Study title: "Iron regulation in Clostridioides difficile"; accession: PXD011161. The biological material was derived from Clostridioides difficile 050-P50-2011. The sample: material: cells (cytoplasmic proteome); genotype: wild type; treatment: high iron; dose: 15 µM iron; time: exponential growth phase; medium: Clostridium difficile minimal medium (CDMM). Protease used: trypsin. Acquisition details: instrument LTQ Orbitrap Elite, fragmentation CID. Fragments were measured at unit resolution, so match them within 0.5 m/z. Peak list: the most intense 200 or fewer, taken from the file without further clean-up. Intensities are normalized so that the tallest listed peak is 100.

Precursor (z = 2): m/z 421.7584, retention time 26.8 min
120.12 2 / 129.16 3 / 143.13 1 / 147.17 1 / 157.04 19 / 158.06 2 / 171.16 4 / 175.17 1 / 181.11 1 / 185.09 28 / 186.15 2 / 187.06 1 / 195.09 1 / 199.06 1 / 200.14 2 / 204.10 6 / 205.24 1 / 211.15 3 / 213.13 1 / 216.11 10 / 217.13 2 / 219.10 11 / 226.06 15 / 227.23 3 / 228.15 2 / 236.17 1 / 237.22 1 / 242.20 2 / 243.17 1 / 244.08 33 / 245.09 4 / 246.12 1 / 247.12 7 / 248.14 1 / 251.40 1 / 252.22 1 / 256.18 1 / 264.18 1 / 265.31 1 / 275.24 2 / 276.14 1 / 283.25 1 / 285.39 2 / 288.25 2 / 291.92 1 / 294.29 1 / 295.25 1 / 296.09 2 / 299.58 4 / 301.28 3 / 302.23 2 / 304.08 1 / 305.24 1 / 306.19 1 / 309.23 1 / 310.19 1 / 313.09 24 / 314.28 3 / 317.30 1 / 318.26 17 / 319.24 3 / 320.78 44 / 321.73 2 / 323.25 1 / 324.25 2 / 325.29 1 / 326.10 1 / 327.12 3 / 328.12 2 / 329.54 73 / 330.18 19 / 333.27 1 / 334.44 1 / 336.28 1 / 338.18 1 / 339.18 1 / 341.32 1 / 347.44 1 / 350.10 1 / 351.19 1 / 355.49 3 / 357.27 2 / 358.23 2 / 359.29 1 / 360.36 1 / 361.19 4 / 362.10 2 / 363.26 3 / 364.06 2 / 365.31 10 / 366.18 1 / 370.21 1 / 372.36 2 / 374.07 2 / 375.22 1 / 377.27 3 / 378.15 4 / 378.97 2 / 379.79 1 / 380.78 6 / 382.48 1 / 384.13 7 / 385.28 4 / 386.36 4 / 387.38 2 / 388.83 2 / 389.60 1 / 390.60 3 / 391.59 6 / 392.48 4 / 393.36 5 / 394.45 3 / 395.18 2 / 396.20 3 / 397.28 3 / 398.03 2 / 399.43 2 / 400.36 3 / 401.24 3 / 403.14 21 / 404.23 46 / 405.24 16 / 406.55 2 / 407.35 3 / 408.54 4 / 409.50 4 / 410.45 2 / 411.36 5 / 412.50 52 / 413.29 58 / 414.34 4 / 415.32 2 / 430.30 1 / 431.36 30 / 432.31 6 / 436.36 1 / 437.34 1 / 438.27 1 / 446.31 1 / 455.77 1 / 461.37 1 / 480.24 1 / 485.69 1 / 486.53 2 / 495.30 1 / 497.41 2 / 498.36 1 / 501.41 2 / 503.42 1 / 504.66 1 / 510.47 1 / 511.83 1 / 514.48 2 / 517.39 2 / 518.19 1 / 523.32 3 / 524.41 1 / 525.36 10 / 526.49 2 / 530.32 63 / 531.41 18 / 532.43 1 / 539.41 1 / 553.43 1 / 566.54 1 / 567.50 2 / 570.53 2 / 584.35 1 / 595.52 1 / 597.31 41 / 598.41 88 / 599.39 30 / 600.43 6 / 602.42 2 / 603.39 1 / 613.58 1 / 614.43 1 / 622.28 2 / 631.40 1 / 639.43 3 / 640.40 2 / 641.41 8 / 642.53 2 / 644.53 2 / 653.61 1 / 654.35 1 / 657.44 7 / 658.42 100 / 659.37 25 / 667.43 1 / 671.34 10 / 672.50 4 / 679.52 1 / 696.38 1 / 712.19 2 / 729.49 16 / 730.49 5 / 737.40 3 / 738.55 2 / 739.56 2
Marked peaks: 204.10 -> y2, 318.26 -> y3, 431.36 -> y4, 216.11 -> y4²⁺, 530.32 -> y5, 658.42 -> y6, 729.49 -> y7, 365.31 -> y7²⁺, 185.09 -> b2, 313.09 -> b3, 525.36 -> b5, 639.43 -> b6, 641.41 -> y6-NH3, 157.04 -> a2, 432.31 -> y4+i, 526.49 -> b5+i, 531.41 -> y5+i, 642.53 -> y6-NH3+i, 659.37 -> y6+i, 730.49 -> y7+i
Proposed sequence: LAQVLNGK
Confidence: 99%
Calculated monoisotopic mass: 841.5022 Da
Matched intensity: 31%
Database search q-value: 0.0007